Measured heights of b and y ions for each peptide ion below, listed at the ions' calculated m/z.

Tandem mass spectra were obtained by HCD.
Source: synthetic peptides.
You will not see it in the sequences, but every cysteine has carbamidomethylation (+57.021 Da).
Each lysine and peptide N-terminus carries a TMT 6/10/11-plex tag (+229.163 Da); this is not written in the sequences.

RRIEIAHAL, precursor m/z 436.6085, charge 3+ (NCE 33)
132.10 180 y1
203.14 210 y2
271.69 20 b2++
340.20 20 y3
386.27 10 b1
392.75 150 b4++
449.30 120 b5++
484.81 999 b6++
553.34 729 b7++
588.86 80 b8++
968.62 20 b6

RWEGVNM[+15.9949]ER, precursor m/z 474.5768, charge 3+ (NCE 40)
175.12 999 y1
193.64 230 b1++
286.68 30 b2++
304.16 220 y2
351.20 300 b3++
379.71 210 b4++
386.27 130 b1
429.25 250 b5++
451.20 40 y3
486.27 799 b6++
559.78 30 b7++
565.24 60 y4
624.31 20 b8++
701.39 30 b3
721.33 30 y6
758.41 50 b4
857.48 20 b5
971.53 30 b6

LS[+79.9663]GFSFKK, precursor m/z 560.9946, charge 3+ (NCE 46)
343.25 669 b1
367.27 70 y2++
376.28 999 y1
440.80 130 y3++
484.32 200 y4++
557.85 110 y5++
586.37 170 y6++
733.53 70 y2
880.60 40 y3
967.63 60 y4

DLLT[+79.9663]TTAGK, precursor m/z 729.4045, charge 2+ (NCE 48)
345.20 999 b1
376.28 120 y1
433.30 140 y2
458.28 290 b2
504.33 100 y3
571.37 110 b3
605.38 50 y4
706.43 40 y5

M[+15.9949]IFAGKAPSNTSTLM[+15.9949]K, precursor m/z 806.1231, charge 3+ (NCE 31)
376.28 666 y1
377.21 666 b1
561.84 333 b6++
597.36 999 b7++
1020.58 333 y15++
1223.65 666 y9

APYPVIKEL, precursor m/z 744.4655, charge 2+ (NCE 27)
301.21 999 b1
398.26 20 b2
464.31 90 y6++
545.84 10 y7++
561.32 110 b3
594.37 120 y8++
614.40 130 b7++
618.40 60 y3
678.92 220 b8++
731.49 50 y4
757.44 40 b5
870.53 20 b6
927.61 130 y6
1090.67 20 y7
1187.72 370 y8

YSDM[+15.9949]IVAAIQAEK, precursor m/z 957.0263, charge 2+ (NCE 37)
376.28 791 y1
393.23 363 b1
480.27 156 b2
505.32 298 y2
576.36 363 y3
595.29 999 b3
704.41 350 y4
742.33 143 b4
817.50 246 y5
855.41 104 b5
888.54 311 y6
954.48 130 b6
959.57 363 y7
1025.52 104 b7
1058.64 208 y8
1096.55 91 b8
1171.72 91 y9
1209.64 39 b9